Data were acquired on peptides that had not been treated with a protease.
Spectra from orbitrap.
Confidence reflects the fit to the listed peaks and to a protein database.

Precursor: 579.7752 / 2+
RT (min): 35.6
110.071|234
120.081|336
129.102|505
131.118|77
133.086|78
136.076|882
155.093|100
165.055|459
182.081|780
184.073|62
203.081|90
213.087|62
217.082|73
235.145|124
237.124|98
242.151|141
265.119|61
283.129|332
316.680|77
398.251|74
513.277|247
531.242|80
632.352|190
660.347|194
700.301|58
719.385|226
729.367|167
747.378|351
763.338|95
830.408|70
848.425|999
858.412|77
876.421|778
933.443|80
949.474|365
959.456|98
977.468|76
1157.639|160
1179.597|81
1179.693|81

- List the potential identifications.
  * LQRDFSETY, probability 0.99

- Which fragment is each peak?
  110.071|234 n/a
120.081|336 imm. F
129.102|505 n/a
131.118|77 n/a
133.086|78 n/a
136.076|882 imm. Y
155.093|100 n/a
165.055|459 n/a
182.081|780 y1
184.073|62 n/a
203.081|90 n/a
213.087|62 n/a
217.082|73 internal SE
235.145|124 n/a
237.124|98 n/a
242.151|141 b2
265.119|61 y2-H2O
283.129|332 y2
316.680|77 n/a
398.251|74 b3
513.277|247 b4
531.242|80 n/a
632.352|190 a5
660.347|194 b5
700.301|58 n/a
719.385|226 a6
729.367|167 b6-H2O
747.378|351 b6
763.338|95 n/a
830.408|70 n/a
848.425|999 a7
858.412|77 b7-H2O
876.421|778 b7
933.443|80 n/a
949.474|365 a8
959.456|98 b8-H2O
977.468|76 b8
1157.639|160 n/a
1179.597|81 n/a
1179.693|81 n/a